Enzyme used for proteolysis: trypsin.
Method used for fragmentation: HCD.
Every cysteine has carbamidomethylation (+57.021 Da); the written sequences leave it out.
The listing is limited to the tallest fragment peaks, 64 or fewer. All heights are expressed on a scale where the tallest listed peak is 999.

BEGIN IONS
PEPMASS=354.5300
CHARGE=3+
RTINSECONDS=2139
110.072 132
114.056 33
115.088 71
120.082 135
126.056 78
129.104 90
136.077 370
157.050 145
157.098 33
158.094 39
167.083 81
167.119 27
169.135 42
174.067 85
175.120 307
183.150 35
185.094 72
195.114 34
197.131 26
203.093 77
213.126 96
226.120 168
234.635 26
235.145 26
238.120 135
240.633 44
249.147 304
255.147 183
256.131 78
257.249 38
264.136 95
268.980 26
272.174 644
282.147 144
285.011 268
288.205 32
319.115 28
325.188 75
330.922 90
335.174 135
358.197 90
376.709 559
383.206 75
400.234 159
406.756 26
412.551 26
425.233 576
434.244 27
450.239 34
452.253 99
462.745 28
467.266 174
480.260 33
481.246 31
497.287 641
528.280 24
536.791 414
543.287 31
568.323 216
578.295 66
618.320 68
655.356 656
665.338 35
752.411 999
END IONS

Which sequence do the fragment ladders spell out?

Precursor neutral mass is 1060.568 Da (m/z 354.5300, charge state 3+).

y series, read from the C-terminus, beginning at water plus a proton (19.018):
y1 175.120: +156.102 = R
y2 272.174: +97.054 = P
y3 400.234: +128.060 = Q
y4 497.287: +97.053 = P
y5 568.323: +71.036 = A
y6 655.356: +87.033 = S
y7 752.411: +97.055 = P
From the final y ion to the whole peptide (MH+): 309.16 = an unassigned stretch

b-ion series, N-terminus onward, starting at 1.007 (a proton):
b1 114.056: +113.049 = A with the terminal +42.01
b2 213.126: +99.070 = V

The complement of y 752.411 lies 97.05 from b 213.126: P

Peptide match (ac)-AVPPSAPQPR; calc. mass 1060.567 Da.

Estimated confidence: 0.99
What each peak is:
114.06 b1
157.10 internal PS-28
158.09 y1-17
167.08 internal PS-18
169.14 internal VP-28
175.12 y1
185.09 internal PS
195.11 b2-18
197.13 internal VP
213.13 b2
226.12 internal PQ
238.12 internal PSA-18
240.63 y4-17^2+
249.15 y4^2+
255.15 y2-17
256.13 internal PSA
264.14 internal PPS-18
272.17 y2
282.15 internal PPS
376.71 y7^2+
383.21 y3-17
400.23 y3
425.23 y8^2+
450.24 internal PPSAP
480.26 y4-17
481.25 internal PSAPQ
497.29 y4
568.32 y5
578.30 internal PPSAPQ
655.36 y6
752.41 y7